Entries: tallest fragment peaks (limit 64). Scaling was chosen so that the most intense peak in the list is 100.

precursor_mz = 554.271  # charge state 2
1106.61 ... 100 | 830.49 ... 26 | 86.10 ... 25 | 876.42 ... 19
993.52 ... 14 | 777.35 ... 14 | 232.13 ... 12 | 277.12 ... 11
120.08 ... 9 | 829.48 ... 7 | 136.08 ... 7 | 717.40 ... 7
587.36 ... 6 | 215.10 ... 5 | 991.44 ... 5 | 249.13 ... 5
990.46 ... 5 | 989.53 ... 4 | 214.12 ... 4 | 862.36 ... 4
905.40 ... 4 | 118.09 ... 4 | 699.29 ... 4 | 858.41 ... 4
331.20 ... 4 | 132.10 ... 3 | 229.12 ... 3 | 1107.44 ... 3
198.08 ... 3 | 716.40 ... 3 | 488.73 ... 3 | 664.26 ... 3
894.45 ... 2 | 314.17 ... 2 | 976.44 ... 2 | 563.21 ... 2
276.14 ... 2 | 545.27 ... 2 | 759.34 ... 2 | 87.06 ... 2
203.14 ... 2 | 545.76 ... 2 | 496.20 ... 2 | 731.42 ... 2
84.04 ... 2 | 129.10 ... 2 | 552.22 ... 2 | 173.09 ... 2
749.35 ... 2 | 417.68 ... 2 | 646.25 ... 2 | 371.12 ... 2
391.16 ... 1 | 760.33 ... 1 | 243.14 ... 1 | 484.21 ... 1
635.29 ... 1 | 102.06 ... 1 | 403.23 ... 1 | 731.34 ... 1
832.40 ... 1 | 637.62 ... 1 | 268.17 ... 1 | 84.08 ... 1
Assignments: 118.09 is y1, 232.13 is y2, 331.20 is y3, 276.14 is b2, 391.16 is b3, 563.21 is b5, 664.26 is b6, 777.35 is b7, 876.42 is b8, 990.46 is b9, 214.12 is y2-H2O, 215.10 is y2-NH3, 314.17 is y3-NH3, 646.25 is b6-H2O, 759.34 is b7-H2O, 760.33 is b7-NH3, 858.41 is b8-H2O, 749.35 is a7, 545.27 is precursor-H2O²⁺, 545.76 is precursor-NH3²⁺, 84.04 is imm. Q-NH3, 86.10 is imm. L/I, 87.06 is imm. N, 120.08 is imm. F
Ranked matches:
1) FQDGDTIVNV [0.99]
Monoisotopic mass: 1106.5244 Da
Intensity explained: 34%
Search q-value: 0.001
Taxon: Homo sapiens
Order not fixed by the main ion series: F1-Q2, G4-D5

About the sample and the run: The sample was taken from Homo sapiens. Recorded for this sample: run type: fraction series; strain: SK-N-MC expressing HLA-A*02:01; material: cells; health: Ewing sarcoma; treatment: untreated; extract: HLA class I peptides (bb7.2 immunoprecipitation); fraction: 9. Undigested sample; no protease applied. MS instrument: Orbitrap Fusion.